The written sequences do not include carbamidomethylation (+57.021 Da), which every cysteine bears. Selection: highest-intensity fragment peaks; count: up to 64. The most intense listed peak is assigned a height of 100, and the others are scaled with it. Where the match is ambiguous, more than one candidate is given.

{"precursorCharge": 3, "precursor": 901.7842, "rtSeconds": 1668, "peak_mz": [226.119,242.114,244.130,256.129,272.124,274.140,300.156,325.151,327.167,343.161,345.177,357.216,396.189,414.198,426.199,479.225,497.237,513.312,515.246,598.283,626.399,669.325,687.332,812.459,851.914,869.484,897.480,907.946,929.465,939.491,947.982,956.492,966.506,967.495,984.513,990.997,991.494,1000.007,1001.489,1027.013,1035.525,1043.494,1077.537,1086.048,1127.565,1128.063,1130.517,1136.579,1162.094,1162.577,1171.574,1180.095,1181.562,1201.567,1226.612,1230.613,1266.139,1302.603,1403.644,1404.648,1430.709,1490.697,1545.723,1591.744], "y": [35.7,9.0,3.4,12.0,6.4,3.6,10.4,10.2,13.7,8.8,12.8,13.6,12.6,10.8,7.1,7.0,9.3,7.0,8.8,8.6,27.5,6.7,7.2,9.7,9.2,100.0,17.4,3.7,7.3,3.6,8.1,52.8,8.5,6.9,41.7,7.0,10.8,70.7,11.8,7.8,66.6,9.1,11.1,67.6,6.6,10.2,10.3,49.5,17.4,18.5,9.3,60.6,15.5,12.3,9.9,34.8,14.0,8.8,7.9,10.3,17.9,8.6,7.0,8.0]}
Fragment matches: b3-H2O+ = 226.119; b3+ = 244.130; internal ASP = 256.129; internal TAT = 274.140; internal GEL = 300.156; b4-H2O+ = 327.167; b4+ = 345.177; y3+ = 357.216; b5-H2O+ = 414.198; y4+ = 513.312; b6-H2O+ = 515.246; y5+ = 626.399; y7+ = 812.459; b18-NH3++ = 851.914; y8+ = 869.484; y17++ = 907.946; y18-NH3++ = 947.982; y18++ = 956.492; y9-H2O+ = 966.506; y9-NH3+ = 967.495; y9+ = 984.513; y19-H2O++ = 990.997; y19-NH3++ = 991.494; y19++ = 1000.007; y20-NH3++ = 1027.013; y20++ = 1035.525; y21-NH3++ = 1077.537; y21++ = 1086.048; y22-H2O++ = 1127.565; y22-NH3++ = 1128.063; y22++ = 1136.579; y23-NH3++ = 1171.574; y23++ = 1180.095; y12+ = 1226.612; y24++ = 1230.613; y25++ = 1266.139; y14+ = 1430.709; y15+ = 1545.723
Proposed sequence: ATATSTTASPLRDGFGGQDGGELRPLQ
Estimated probability: 0.99
Formula: C113H183N35O42
Monoisotopic mass: 2702.3260 Da
Precursor mass error: +1.8 ppm
Neutral mass: 2702.331 Da
Stretches of unproven order: A1-T2, L11-R12, G14-F15, G16-Q18, G21-E22, P25-Q27

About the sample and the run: Sample from Homo sapiens. The study seeks substrates of the prolyl hydroxylase EglN2 in triple negative breast cancer by trapping enzyme-substrate complexes with DMOG (plus hypoxia) treatment. GST-control or GST-EglN2 pull-downs from HIF-1α-depleted breast cancer cells, under normoxia or hypoxia + DMOG, were analysed by LC-MS/MS to find binding partners. Sample conditions: material: cell lysate GST pull-down; extract: GST affinity purification, tryptic peptides. The protease here was trypsin. Run on Q Exactive, fragmented with HCD.